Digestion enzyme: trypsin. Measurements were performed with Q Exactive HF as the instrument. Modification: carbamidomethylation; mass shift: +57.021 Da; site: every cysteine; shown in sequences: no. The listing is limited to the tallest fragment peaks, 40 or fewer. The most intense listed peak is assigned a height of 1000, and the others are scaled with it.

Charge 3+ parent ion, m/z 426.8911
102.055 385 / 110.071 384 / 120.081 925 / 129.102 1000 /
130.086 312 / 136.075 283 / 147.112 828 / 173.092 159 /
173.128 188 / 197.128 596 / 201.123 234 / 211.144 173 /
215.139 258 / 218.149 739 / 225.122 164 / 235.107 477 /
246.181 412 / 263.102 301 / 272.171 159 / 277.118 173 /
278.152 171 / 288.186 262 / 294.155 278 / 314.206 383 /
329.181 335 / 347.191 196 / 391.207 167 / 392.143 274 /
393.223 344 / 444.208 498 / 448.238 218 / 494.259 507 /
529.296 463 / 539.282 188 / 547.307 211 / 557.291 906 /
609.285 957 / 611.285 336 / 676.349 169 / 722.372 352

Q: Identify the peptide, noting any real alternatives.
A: KADEIIDFEAK (confident)

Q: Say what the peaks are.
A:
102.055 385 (E immonium) / 110.071 384 (none) / 120.081 925 (F immonium) / 129.102 1000 (y1-18) /
130.086 312 (y1-17) / 136.075 283 (none) / 147.112 828 (y1) / 173.092 159 (none) /
173.128 188 (none) / 197.128 596 (none) / 201.123 234 (y2-17) / 211.144 173 (none) /
215.139 258 (none) / 218.149 739 (y2) / 225.122 164 (none) / 235.107 477 (DF-28 internal) /
246.181 412 (none) / 263.102 301 (DF internal) / 272.171 159 (none) / 277.118 173 (FE internal) /
278.152 171 (none) / 288.186 262 (none) / 294.155 278 (none) / 314.206 383 (none) /
329.181 335 (y3-18) / 347.191 196 (y3) / 391.207 167 (none) / 392.143 274 (DFE internal) /
393.223 344 (none) / 444.208 498 (b4) / 448.238 218 (none) / 494.259 507 (y4) /
529.296 463 (a5) / 539.282 188 (b5-18) / 547.307 211 (none) / 557.291 906 (b5) /
609.285 957 (y5) / 611.285 336 (none) / 676.349 169 (none) / 722.372 352 (y6)

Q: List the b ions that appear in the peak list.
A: b4 and b5.

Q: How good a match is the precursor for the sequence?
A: Computed m/z 426.8907, giving +0.9 ppm error.